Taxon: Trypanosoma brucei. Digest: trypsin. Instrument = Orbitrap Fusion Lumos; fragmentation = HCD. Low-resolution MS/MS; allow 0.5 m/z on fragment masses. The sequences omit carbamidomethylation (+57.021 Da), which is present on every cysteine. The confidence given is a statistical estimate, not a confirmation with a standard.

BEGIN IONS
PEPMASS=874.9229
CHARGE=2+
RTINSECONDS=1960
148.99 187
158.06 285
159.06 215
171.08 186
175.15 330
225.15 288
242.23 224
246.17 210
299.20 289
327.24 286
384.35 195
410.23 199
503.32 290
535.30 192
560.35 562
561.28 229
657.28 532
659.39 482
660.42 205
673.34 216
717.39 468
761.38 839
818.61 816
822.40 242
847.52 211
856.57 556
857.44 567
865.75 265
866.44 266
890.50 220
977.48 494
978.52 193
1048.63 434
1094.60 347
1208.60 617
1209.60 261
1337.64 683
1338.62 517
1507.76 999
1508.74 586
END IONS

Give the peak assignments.
175.15 (y1 +R) | 535.30 (y4 +CIS) | 761.38 (y6 +PE) | 890.50 (y7 +E) | 977.48 (y8 +S) | 1048.63 (y9 +A) | 1208.60 (y10 +C) | 1337.64 (y11 +E) | 1507.76 (y13 +GI) | 818.61 (y14²⁺ +K) | 242.23 (b2 +IK) | 299.20 (b3 +G) | 158.06 (y1-NH3) | 225.15 (b2-NH3) | 384.35 (a4) | 673.34 (a6) | 865.75 (precursor-H2O²⁺) | 978.52 (y8 M+1) | 1209.60 (y10 M+1) | 1338.62 (y11 M+1) | 1508.74 (y13 M+1)

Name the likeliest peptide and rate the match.
1. IKGIECASEPECISR, very high

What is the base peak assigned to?
The peak at m/z 1507.76 is assigned to y13, which represents the last 13 residues (GIECASEPECISR), charge 1+.

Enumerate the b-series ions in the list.
b2 and b3.

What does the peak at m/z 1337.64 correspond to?
m/z 1337.64: y11, the last 11 residues (ECASEPECISR), charge 1+.